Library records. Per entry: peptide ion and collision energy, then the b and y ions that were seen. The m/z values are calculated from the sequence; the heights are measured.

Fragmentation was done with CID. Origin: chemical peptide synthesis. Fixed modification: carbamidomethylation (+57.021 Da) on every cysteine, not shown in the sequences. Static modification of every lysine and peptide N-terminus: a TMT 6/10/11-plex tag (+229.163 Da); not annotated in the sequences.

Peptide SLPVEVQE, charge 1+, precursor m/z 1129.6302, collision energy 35
317.202|3 [b1],430.286|32 [b2],527.339|3 [b3]
626.407|24 [b4],700.351|21 [y6],755.450|100 [b5]
813.435|10 [y7],854.518|87 [b6],982.577|67 [b7]

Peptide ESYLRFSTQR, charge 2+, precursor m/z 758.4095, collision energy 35
359.213|10 [b1],446.245|7 [b2],491.257|7 [y4]
556.801|3 [b7 2+],579.307|100 [y9 2+],607.324|7 [b8 2+]
609.308|7 [b3],638.326|17 [y5],671.354|30 [b9 2+]
722.392|40 [b4],878.493|7 [b5],1112.594|3 [b7]
1157.606|10 [y9],1341.700|23 [b9]

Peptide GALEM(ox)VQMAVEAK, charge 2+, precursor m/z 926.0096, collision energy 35
287.192|7 [b1],358.229|20 [b2],376.276|43 [y1]
447.313|100 [y2],471.313|44 [b3],503.284|1 [y7 2+]
576.355|83 [y3],600.355|72 [b4],626.336|4 [y9 2+]
675.424|61 [y4],690.857|2 [y10 2+],746.461|64 [y5]
747.391|60 [b5],782.917|36 [y12 2+],846.459|39 [b6]
877.501|69 [y6],974.518|25 [b7],1005.560|61 [y7]
1104.628|36 [y8],1105.558|44 [b8],1176.595|28 [b9]
1251.664|26 [y9],1275.664|33 [b10],1380.706|15 [y10]
1404.706|38 [b11],1475.744|14 [b12],1493.791|10 [y11]
1564.828|1 [y12]